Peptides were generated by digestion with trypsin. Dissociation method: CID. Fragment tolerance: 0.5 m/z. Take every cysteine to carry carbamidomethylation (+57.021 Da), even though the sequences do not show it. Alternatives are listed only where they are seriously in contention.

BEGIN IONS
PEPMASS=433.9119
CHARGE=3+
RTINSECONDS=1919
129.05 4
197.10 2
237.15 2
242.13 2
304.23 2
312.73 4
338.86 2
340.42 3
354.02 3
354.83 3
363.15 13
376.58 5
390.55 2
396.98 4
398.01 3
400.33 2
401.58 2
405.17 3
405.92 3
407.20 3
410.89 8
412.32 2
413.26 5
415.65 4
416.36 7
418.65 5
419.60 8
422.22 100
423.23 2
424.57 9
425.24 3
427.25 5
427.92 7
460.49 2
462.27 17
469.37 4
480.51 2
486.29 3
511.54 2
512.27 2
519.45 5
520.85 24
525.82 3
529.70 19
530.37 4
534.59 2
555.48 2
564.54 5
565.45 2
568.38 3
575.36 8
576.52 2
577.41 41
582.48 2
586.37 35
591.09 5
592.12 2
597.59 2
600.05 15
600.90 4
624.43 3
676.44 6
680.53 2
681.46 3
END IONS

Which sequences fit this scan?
{"KLSTGHTLVMGR": 0.99}

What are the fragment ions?
y3 = 363.15; y4 = 462.27; y5 = 575.36; y6 = 676.44; y9++ = 486.29; y10++ = 529.70; y11++ = 586.37; b6 = 624.43; b8++ = 419.60; y10-H2O++ = 520.85; y11-H2O++ = 577.41; y5 13C = 576.52

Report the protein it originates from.
Dihydrofolate reductase (folA, P0A017), residues 34 to 45 (shared; other genes: 6).

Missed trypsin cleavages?
Number missed: 1, directly after K1.

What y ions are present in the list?
y3, y4, y5, y6, y9, y10 and y11.

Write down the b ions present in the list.
b6 and b8.